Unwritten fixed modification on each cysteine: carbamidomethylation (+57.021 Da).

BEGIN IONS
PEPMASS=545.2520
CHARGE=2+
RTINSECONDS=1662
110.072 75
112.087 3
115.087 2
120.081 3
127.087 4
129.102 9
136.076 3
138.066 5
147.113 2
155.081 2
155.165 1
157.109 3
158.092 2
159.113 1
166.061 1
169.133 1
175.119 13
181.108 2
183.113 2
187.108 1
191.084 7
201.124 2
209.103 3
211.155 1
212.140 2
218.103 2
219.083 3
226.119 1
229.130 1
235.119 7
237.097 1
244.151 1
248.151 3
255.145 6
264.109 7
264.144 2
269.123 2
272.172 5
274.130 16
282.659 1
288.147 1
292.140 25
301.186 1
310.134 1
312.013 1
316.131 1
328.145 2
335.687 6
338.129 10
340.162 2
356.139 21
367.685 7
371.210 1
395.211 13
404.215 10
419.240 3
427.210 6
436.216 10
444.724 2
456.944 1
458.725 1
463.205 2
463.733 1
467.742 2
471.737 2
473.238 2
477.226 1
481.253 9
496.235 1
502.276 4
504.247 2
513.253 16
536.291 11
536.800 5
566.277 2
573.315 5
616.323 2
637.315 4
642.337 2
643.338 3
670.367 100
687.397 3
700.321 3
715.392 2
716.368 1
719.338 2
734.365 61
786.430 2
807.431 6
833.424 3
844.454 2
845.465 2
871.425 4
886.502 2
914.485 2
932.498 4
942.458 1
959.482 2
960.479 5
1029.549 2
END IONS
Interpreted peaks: y1 +R at 175.119 | y2 +P at 272.172 | y3 +F at 419.240 | y4 +M[+15.9949] at 566.277 | y5 +A at 637.315 | y6 +P at 734.365 | y6(2+) at 367.685 | y7 +H at 871.425 | y7(2+) at 436.216 | y8 +A at 942.458 | y8(2+) at 471.737 | b2 +M[+15.9949]A at 219.083 | b3 +H at 356.139 | y1-H2O at 157.109 | y1-NH3 at 158.092 | y2-NH3 at 255.145 | y4-CH4SO at 502.276 | y5-CH4SO at 573.315 | y6-CH4SO at 670.367 | y6-CH4SO(2+) at 335.687 | y7-CH4SO at 807.431 | y7-CH4SO(2+) at 404.215 | b2-CH4SO at 155.081 | b3-CH4SO at 292.140 | b3-H2O at 338.129 | a2 at 191.084 | a3 at 328.145 | precursor-CH4SO(2+) at 513.253 | int. PAM[+15.9949] at 316.131 | immonium H at 110.072 | immonium R-NH3 at 112.087 | immonium F at 120.081
Proposed peptide: M[+15.9949]AHPAM[+15.9949]FPR [99%]
Modifications: oxidation on M1 and oxidation on M6; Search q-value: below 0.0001; Source protein: TSC22 domain family protein 1 (TSC22D1, Q15714); Residues: 22-30; Stretches of unproven order: none

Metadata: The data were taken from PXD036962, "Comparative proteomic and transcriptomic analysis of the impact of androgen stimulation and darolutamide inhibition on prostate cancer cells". This sample is of Homo sapiens origin. Conditions of this sample: strain: VCaP; material: prostate cancer cell line. Digestion: trypsin. Spectra from Q Exactive Plus, fragmentation method HCD.